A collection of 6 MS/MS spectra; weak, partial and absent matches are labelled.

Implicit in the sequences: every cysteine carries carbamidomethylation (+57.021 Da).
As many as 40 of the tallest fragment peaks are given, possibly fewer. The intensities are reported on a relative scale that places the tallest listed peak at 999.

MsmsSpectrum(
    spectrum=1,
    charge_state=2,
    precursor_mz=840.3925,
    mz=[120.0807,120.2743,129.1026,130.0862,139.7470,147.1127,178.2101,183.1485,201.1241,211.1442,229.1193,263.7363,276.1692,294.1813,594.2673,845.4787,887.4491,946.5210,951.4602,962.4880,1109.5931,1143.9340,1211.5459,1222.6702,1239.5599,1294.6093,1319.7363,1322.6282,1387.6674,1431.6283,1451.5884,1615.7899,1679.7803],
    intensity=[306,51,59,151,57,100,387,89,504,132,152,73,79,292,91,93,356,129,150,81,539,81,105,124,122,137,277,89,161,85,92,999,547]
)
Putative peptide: no reliable match

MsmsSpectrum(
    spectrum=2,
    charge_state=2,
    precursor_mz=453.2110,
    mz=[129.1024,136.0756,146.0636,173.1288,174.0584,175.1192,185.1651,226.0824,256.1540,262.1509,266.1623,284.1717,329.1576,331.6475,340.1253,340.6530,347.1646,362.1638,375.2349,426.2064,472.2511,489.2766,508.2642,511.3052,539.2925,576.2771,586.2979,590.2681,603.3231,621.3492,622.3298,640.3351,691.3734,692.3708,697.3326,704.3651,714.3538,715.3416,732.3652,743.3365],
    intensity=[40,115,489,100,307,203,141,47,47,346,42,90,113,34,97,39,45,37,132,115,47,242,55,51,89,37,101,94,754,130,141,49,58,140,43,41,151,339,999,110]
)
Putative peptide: [+42.0106]-MENNLSR (confidence 99%)
Annotation: 146.06 [a1+]; 174.06 [b1+]; 175.12 [y1+]; 262.15 [y2+]; 375.23 [y3+]; 472.25 [y4-NH3+]; 489.28 [y4+]; 586.30 [y5-NH3+]; 603.32 [y5+]; 714.35 [y6-H2O+]; 715.34 [y6-NH3+]; 732.37 [y6+]

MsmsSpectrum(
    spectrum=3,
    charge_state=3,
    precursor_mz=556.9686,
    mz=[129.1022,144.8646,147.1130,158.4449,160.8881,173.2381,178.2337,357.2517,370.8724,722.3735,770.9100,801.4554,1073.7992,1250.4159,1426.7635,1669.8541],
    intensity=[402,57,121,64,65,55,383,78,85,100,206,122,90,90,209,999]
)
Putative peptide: KPPSATTNASDNKPIK (confidence 90%)
Annotation: 129.10 [y1-H2O+]; 147.11 [y1+]; 357.25 [y3+]; 722.37 [y14++]; 770.91 [y15++]; 801.46 [y7+]

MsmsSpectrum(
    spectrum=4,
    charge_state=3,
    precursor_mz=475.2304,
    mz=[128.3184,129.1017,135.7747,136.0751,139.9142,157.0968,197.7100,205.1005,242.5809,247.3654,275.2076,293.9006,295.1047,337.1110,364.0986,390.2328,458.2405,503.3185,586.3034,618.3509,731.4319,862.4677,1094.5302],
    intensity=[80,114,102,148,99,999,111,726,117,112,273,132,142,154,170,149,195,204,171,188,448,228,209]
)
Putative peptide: unknown

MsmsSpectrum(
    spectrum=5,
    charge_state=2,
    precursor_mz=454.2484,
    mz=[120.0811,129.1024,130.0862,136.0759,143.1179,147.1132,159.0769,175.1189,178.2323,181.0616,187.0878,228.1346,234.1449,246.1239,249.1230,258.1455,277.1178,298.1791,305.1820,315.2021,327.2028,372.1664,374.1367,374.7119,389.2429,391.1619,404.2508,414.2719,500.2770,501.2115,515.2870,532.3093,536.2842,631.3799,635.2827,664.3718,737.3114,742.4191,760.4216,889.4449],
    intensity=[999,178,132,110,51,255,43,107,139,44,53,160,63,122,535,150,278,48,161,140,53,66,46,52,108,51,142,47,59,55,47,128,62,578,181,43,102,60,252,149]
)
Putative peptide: FEVQVASK (confidence 99%)
Annotation: 120.08 [imm F]; 129.10 [y1-H2O+]; 130.09 [y1-NH3+]; 147.11 [y1+]; 159.08 [internal-AS]; 228.13 [internal-VQ]; 234.14 [y2+]; 249.12 [a2+]; 258.15 [y5-NH3++]; 277.12 [b2+]; 305.18 [y3+]; 327.20 [internal-VQV]; 404.25 [y4+]; 515.29 [y5-NH3+]; 532.31 [y5+]; 631.38 [y6+]; 760.42 [y7+]

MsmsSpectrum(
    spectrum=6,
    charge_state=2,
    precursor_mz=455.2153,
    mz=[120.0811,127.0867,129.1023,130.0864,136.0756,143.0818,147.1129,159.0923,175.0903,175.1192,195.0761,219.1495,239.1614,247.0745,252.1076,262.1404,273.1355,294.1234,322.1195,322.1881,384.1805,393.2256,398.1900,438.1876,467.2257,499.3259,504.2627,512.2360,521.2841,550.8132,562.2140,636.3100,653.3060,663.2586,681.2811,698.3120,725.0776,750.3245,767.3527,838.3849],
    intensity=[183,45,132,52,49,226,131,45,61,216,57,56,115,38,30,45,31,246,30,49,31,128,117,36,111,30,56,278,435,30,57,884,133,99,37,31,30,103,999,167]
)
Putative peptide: AAMDQAFR (confidence 99%)
Annotation: 120.08 [imm F]; 143.08 [b2+]; 175.12 [y1+]; 247.07 [internal-MD]; 322.19 [y2+]; 384.18 [y6++]; 393.23 [y3+]; 504.26 [y4-NH3+]; 521.28 [y4+]; 636.31 [y5+]; 750.32 [y6-NH3+]; 767.35 [y6+]; 838.38 [y7+]

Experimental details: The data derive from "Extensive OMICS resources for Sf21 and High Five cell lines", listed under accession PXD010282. The study's record names Spodoptera frugiperda and Trichoplusia ni. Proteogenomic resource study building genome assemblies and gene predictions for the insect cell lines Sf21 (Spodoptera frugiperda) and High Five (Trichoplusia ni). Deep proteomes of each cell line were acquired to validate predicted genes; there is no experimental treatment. Proteins were digested with trypsin. Fragment m/z values are singly charged equivalents where a charge could be assigned, and as recorded otherwise.